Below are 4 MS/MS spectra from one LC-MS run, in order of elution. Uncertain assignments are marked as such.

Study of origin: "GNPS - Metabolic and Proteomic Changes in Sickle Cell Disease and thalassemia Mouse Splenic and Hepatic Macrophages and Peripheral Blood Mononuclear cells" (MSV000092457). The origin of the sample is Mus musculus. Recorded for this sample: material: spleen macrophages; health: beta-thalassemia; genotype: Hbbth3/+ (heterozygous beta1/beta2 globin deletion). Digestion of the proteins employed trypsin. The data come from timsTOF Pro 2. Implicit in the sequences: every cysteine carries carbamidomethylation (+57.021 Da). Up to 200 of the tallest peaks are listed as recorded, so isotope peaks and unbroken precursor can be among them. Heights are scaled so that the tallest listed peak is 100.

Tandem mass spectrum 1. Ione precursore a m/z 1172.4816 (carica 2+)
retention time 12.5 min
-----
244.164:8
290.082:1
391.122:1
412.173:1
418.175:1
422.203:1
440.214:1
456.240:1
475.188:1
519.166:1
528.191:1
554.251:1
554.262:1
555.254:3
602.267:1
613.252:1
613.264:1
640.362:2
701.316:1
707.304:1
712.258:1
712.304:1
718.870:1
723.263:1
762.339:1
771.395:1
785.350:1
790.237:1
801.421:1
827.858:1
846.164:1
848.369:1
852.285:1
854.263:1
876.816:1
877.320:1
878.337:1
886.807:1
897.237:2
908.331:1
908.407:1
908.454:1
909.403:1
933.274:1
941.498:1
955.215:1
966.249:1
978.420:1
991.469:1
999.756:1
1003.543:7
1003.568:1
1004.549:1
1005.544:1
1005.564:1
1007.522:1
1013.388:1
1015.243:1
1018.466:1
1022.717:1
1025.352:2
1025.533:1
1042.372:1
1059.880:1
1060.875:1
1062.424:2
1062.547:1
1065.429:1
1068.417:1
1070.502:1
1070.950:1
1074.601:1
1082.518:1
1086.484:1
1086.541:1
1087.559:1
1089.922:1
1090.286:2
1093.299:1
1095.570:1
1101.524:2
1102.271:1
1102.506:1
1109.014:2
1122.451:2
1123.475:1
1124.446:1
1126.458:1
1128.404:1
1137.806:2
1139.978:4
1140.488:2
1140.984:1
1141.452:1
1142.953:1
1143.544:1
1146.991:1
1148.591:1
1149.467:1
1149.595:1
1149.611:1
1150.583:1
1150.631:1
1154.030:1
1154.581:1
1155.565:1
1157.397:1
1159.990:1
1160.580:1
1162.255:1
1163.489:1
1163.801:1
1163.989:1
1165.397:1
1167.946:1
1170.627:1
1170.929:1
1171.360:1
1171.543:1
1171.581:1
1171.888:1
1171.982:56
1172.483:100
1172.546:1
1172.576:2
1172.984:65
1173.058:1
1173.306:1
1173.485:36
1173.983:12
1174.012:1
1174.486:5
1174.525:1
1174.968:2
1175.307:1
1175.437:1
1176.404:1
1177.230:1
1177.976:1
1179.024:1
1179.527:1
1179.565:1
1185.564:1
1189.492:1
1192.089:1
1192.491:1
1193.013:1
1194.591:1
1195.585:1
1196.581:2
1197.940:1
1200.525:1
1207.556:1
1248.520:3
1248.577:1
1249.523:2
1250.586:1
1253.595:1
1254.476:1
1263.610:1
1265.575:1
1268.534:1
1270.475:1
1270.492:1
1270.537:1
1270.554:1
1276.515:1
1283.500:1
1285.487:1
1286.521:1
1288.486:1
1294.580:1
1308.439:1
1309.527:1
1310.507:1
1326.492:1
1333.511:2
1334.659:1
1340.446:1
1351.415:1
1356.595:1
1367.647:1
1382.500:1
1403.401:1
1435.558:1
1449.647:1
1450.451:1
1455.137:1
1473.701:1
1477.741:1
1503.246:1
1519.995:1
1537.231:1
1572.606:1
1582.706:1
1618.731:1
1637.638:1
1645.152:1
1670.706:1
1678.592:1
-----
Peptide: VPQDNPQEEEDSGM[Oxidation]GEEPDPK with an M+1 precursor, 0.65
Annotation: 244.164 y2 | 422.203 b4-H2O | 440.214 b4 | 456.240 y4 | 554.262 b5 | 762.339 b7-NH3 | 908.407 b8 | 909.403 b8+i | 1062.424 y10 | 1065.429 y19-NH3^2 | 1122.451 y20^2 | 1139.978 prec-CH4SO^2 | 1140.488 prec-CH4SO^2+i | 1140.984 prec-CH4SO^2+2i | 1149.467 b10-NH3 | 1163.489 prec-NH3^2 | 1163.989 prec-NH3^2+i | 1171.982 prec^2 | 1172.483 prec^2+i | 1172.984 prec^2+2i | 1173.485 prec^2+3i | 1288.486 y12-H2O | 1435.558 y13 | 1572.606 b14

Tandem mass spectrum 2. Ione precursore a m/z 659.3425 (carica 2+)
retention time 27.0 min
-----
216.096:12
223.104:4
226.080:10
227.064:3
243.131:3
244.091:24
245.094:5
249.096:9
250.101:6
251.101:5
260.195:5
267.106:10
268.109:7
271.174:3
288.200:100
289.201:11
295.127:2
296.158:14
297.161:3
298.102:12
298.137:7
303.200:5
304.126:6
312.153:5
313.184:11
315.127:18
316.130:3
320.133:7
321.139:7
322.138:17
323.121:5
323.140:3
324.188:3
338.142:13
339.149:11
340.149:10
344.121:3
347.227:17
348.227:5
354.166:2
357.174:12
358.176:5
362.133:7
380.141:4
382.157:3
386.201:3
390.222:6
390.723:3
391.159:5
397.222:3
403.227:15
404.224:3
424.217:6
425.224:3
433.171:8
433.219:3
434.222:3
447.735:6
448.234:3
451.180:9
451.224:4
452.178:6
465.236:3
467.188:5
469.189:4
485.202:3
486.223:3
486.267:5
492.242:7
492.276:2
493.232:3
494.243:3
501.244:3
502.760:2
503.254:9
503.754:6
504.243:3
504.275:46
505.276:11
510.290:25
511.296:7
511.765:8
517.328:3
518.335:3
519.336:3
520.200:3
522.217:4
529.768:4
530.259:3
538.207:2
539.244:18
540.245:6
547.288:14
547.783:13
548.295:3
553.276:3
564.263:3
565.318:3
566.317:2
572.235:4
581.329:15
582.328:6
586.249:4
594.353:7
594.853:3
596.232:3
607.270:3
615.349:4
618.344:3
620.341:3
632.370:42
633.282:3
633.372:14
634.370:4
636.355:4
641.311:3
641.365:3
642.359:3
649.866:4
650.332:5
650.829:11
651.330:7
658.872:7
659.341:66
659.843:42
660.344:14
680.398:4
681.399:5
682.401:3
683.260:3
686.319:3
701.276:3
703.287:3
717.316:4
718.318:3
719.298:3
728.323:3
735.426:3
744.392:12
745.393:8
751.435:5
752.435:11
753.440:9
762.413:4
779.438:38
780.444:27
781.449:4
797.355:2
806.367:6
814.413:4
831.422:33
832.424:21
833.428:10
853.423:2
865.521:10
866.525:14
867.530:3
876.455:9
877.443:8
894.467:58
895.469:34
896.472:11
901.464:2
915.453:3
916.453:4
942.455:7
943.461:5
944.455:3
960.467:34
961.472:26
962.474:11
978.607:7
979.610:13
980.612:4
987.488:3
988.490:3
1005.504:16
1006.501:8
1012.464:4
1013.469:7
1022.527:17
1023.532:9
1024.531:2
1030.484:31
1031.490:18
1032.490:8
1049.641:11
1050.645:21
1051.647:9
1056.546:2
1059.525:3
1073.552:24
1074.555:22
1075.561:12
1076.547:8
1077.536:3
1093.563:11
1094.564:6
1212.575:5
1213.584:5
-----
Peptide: [Glu->pyro-Glu]-EIAQDFKTDLR, 0.75
Annotation: 216.096 int QD-CO | 244.091 int QD | 245.094 int QD+i | 271.174 y2-NH3 | 288.200 y2 | 289.201 y2+i | 296.158 b3 | 297.161 b3+i | 313.184 int IAQ | 315.127 int AQD | 316.130 int AQD+i | 386.201 y3-NH3 | 390.222 y6^2 | 390.723 y6^2+i | 391.159 int QDF | 403.227 y3 | 424.217 b4 | 425.224 b4+i | 447.735 y7^2 | 448.234 y7^2+i | 486.267 y4-H2O | 492.242 int DFKT | 502.760 y8-H2O^2 | 503.254 y8-NH3^2 | 503.754 y8-NH3^2+i | 504.275 y4 | 505.276 y4+i | 511.765 y8^2 | 522.217 b5-NH3 | 539.244 b5 | 540.245 b5+i | 547.288 y9^2 | 615.349 y5-NH3 | 632.370 y5 | 633.372 y5+i | 650.332 prec-H2O^2 | 650.829 prec-NH3^2 | 651.330 prec-NH3^2+i | 659.341 prec^2 | 659.843 prec^2+i | 660.344 prec^2+2i | 686.319 b6 | 762.413 y6-NH3 | 779.438 y6 | 780.444 y6+i | 781.449 y6+2i | 814.413 b7 | 876.455 y7-H2O | 877.443 y7-NH3 | 894.467 y7 | 895.469 y7+i | 896.472 y7+2i | 915.453 b8 | 1005.504 y8-NH3 | 1006.501 y8-NH3+i | 1012.464 b9-H2O | 1013.469 b9-NH3 | 1022.527 y8 | 1023.532 y8+i | 1024.531 y8+2i | 1030.484 b9 | 1031.490 b9+i | 1032.490 b9+2i | 1076.547 y9-NH3 | 1093.563 y9 | 1094.564 y9+i

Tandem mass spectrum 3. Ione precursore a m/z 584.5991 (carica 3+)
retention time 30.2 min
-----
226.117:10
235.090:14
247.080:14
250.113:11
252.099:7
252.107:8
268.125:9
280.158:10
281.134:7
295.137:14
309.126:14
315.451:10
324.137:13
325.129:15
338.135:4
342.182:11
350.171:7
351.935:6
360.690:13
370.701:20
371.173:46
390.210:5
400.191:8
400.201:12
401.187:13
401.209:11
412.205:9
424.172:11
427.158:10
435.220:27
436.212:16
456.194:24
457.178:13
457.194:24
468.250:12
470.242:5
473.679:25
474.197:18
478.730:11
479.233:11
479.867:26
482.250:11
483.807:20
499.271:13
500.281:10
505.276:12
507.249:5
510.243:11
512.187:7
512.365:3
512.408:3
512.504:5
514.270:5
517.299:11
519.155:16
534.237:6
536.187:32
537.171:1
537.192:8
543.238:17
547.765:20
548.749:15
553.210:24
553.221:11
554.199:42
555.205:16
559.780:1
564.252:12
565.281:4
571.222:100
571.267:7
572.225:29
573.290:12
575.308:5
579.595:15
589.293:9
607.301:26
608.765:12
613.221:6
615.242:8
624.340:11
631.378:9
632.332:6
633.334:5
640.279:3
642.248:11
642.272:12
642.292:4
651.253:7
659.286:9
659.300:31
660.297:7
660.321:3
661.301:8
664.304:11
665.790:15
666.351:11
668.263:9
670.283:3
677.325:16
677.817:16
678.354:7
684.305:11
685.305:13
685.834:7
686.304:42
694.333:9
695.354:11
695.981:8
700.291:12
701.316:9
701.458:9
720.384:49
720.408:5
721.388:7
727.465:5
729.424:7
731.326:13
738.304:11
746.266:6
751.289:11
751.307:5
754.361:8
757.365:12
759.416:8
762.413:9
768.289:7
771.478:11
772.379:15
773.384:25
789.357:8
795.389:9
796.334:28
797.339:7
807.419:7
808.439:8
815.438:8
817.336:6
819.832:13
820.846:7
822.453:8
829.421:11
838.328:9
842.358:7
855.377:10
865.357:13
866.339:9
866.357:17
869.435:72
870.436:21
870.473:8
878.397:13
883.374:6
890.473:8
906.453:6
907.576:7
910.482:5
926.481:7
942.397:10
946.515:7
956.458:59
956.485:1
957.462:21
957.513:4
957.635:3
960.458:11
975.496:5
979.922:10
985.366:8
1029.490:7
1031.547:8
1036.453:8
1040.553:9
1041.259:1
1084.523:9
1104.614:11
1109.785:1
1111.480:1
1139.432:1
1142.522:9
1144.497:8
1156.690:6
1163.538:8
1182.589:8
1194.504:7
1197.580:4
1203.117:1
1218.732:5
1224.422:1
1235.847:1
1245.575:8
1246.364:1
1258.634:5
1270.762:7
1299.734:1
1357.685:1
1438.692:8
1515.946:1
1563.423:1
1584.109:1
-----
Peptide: NHGFDPQSPLCVHIM, 0.99
Molecular formula: C76H114N22O22S2
Taxon: Mus musculus
Order not fixed by the main ion series: N1-H2, H13-M15
Annotation: 252.107 b2 | 281.134 a3 | 309.126 b3 | 371.173 int PLC | 400.201 y3 | 435.220 y7^2 | 456.194 b4 | 457.178 int HGFD | 470.242 int PLCV | 478.730 y8^2 | 479.233 y8^2+i | 499.271 y4 | 510.243 int LCVH | 553.221 b5-H2O | 554.199 b5-NH3 | 555.205 b5-NH3+i | 571.222 b5 | 572.225 b5+i | 607.301 int PLCVH | 640.279 y11-NH3^2 | 651.253 b6-NH3 | 659.300 y5 | 668.263 b6 | 720.384 int PLCVHI | 721.388 int PLCVHI+i | 772.379 y6 | 796.334 b7 | 797.339 b7+i | 865.357 b8-H2O | 866.357 b8-NH3 | 869.435 y7 | 870.436 y7+i | 883.374 b8 | 956.458 y8 | 957.462 y8+i | 1084.523 y9

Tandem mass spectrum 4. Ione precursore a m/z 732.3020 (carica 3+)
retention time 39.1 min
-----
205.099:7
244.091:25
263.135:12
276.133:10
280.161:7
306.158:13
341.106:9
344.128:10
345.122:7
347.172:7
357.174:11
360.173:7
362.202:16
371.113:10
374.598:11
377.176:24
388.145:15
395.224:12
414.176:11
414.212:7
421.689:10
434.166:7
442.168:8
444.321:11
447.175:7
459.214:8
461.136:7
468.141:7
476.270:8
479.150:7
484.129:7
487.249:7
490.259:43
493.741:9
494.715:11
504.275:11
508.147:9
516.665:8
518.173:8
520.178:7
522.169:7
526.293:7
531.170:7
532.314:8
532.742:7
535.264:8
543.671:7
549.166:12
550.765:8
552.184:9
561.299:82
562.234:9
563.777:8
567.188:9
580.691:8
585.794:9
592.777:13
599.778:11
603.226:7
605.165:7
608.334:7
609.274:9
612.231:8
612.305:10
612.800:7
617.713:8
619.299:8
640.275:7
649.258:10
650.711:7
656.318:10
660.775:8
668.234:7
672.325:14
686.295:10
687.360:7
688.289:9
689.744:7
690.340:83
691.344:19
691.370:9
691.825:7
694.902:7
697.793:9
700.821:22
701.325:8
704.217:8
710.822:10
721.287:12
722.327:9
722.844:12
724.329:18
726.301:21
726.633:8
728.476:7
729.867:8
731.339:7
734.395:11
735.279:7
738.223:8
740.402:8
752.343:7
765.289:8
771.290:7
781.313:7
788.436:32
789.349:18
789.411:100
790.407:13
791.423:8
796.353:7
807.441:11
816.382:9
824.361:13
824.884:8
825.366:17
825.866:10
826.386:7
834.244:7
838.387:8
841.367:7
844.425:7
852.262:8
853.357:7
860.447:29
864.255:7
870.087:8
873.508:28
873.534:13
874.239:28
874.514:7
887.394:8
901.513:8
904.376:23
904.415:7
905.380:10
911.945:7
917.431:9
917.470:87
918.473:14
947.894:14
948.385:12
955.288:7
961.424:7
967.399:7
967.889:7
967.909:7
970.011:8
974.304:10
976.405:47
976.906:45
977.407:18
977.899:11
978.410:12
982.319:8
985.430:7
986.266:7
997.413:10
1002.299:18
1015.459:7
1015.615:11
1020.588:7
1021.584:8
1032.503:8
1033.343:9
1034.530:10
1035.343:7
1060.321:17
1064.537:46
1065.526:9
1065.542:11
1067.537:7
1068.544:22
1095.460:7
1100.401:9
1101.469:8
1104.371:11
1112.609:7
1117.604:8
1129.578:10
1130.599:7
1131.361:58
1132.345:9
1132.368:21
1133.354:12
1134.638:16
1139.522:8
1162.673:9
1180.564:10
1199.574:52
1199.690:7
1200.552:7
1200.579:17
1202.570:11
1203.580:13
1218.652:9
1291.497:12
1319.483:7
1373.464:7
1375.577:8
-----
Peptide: unidentified